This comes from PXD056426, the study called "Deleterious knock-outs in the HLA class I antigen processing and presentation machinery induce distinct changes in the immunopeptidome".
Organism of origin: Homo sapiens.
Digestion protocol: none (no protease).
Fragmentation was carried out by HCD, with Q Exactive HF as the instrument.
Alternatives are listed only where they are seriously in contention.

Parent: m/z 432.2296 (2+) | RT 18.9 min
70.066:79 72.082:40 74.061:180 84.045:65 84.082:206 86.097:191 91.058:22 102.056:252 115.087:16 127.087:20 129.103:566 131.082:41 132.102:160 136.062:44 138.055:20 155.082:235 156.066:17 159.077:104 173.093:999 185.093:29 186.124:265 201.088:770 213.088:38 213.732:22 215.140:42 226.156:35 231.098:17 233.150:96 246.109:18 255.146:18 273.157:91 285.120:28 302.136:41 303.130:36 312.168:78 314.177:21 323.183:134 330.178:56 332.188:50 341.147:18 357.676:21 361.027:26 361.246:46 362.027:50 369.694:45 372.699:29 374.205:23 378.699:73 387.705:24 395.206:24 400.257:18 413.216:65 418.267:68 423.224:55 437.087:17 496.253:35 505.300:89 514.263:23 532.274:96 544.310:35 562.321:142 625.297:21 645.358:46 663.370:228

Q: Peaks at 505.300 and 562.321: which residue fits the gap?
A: That is a gap of 57.021, so it matches glycine (G) (residue mass 57.021).

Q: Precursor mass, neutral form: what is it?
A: M = (m/z − 1.00728) × 2 = 862.445 Da.

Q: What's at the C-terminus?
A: Residue: leucine or isoleucine (L/I).

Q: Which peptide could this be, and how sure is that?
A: AETGSGKTL (prob. 0.99)

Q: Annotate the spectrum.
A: 173.093 [a2], 201.088 [b2], 186.124 [int. GK], 102.056 [imm. E], 663.370 [y7], 84.082 [imm. K-17], 86.097 [imm. L/I], 74.061 [imm. T], 132.102 [y1], 562.321 [y6], 323.183 [y7-18(2+)], 159.077 [int. TG], 233.150 [y2], 273.157 [int. SGK], 505.300 [y5], 418.267 [y4], 84.045 [imm. E-18], 330.178 [int. GSGK], 423.224 [prec-18(2+)], 332.188 [y7(2+)], 645.358 [y7-18], 361.246 [y3], 215.140 [y2-18], 302.136 [b3], 131.082 [int. TG-28], 213.088 [int. ET-18], 303.130 [int. TGSG], 544.310 [y6-18], 387.705 [y8-18(2+)], 374.205 [int. SGKT], 357.676 [b8-18(2+)], 255.146 [int. SGK-18], 341.147 [b4-18], 246.109 [int. TGS], 400.257 [y4-18], 231.098 [int. ET]

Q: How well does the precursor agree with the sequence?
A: Theoretical m/z = 432.2271, thus error = +5.8 ppm.